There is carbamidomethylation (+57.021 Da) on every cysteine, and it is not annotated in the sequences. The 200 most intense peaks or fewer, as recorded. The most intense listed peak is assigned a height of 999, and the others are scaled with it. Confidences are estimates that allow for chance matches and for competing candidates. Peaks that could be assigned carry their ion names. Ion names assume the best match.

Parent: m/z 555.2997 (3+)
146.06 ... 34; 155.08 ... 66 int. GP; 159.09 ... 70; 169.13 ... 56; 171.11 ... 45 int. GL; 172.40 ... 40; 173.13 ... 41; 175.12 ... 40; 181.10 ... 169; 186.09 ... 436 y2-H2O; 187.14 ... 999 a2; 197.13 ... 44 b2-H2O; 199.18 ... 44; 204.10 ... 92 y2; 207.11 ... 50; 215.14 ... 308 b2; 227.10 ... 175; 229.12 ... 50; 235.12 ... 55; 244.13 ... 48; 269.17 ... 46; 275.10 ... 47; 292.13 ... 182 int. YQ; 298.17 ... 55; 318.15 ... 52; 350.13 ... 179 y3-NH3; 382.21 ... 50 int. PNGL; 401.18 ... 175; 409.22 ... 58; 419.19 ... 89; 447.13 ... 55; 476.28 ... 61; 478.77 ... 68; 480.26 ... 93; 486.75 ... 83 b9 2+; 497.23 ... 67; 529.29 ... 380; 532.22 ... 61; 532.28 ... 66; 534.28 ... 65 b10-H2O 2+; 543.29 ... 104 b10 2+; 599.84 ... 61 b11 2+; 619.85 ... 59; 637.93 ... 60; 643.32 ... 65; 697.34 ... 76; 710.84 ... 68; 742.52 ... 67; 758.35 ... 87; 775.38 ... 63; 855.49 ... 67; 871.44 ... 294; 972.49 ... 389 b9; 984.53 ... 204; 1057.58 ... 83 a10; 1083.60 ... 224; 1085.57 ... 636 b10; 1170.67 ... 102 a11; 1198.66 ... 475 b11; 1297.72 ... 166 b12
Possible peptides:
1) TIEFRGPNGLLVYQG: 90%
Elemental formula: C76H118N20O22; Theoretical neutral mass: 1662.8730 Da; Precursor error: +2.6 ppm; Explained intensity: 56%; Cleavages seen: 6 of 14; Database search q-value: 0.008; Protein: NADH-cytochrome b5 reductase 3 (Cyb5r3, Q9DCN2); Order not fixed by the main ion series: T1-I2, E3-G9, Q14-G15

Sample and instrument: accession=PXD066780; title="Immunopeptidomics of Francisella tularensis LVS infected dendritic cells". Digestion enzyme: none used. The mass spectrometer used for acquisition was Q Exactive.